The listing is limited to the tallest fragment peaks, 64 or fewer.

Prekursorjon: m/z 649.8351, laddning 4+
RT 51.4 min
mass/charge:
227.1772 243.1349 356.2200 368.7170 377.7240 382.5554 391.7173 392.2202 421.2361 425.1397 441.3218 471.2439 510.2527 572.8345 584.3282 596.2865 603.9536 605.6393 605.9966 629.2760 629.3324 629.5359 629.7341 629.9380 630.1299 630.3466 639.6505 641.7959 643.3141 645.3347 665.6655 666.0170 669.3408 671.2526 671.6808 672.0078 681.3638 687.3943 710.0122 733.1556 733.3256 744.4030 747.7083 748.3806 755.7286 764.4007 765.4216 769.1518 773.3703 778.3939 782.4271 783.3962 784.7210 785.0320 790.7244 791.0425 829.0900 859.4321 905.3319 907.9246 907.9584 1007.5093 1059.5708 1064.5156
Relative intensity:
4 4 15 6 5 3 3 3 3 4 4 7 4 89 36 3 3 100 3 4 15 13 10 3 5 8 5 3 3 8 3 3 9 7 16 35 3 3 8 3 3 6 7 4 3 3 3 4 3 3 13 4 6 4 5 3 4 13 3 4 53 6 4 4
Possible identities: {"LLELDPTPN[+0.9840]DDLDPGTRKPVSFR": "highly likely, 85%"}
Modifications: deamidation on N9 | Elemental formula: C114H182N30O39 | Share of listed intensity explained: 63% | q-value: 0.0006 | From protein: Cathelicidin-2 (CATHL2, P19660) | Residues: 57-79 | Protein's organism: Bos taurus | Observed mass: 2595.311 Da
Annotation:
ion	m/z
b2	227.18
int. LE	243.13
b3	356.22
int. LELD	471.24
y10^2+	572.83
b5	584.33
y16^3+	605.64
y11^2+	630.35
precursor-H2O^4+	645.33
int. PN[+0.9840]DDLD	671.25
y18^3+	671.68
y19^3+	710.01
y13^2+	744.40
y20^3+	747.71
b7	782.43
y21^3+	790.72
y15^2+	859.43
y16^2+	907.96
y19^2+	1064.52

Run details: Species of origin: Bos taurus. Sample details: material: feces; setting: rewilded free-ranging herd, forest and coastal foraging; extract: microbial cell protein, in-gel tryptic digest. The protease used was trypsin. What were the spectra measured on? timsTOF Pro.